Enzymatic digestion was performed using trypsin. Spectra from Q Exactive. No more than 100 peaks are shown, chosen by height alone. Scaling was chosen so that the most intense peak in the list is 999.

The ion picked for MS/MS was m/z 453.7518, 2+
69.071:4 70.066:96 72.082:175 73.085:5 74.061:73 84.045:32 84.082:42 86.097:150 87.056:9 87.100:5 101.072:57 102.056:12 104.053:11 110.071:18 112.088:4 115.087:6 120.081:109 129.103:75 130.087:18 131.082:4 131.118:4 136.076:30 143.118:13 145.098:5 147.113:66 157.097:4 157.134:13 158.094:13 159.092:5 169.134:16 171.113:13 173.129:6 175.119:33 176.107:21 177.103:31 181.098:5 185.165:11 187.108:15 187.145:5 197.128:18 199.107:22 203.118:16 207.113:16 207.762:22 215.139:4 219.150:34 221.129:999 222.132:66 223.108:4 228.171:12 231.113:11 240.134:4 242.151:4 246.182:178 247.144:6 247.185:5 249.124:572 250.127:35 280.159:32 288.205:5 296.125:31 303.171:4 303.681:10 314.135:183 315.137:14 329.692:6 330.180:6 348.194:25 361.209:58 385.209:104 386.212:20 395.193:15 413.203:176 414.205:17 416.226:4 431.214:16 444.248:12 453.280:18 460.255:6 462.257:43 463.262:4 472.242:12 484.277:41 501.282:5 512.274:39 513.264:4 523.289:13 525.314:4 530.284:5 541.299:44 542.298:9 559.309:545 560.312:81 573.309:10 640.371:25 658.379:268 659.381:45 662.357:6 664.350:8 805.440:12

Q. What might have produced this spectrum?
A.
  TFVPTDVK 99%

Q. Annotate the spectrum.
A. a2 at 221.129, b2 at 249.124, y5 at 559.309, y6 at 658.379, int PTD at 314.135, y2 at 246.182, int VPTD at 413.203, immonium V at 72.082, immonium F at 120.081, immonium P at 70.066, y5 13C at 560.312, y1-18 at 129.103, a1 at 74.061, y1 at 147.113, a2 13C at 222.132, y3 at 361.209, y6 13C at 659.381, y5-18 at 541.299, y4 at 462.257, immonium K-17 at 84.082, b2 13C at 250.127, int FV-28 at 219.150, y5^2+ at 280.159, int PTD-18 at 296.125, b3 at 348.194, y6-18 at 640.371, int PT at 199.107, y1-17 at 130.087, int VP at 197.128, int VPTD 13C at 414.205, int VP-28 at 169.134, int PTD 13C at 315.137, int PT-28 at 171.113, y4-18 at 444.248, y7 at 805.440, y2-18 at 228.171, b2-18 at 231.113, y5-18 13C at 542.298, y6^2+ at 329.692, int FV at 247.144, b3-18 at 330.180, int PT-18 at 181.098, y2 13C at 247.185, immonium V 13C at 73.085, y4 13C at 463.262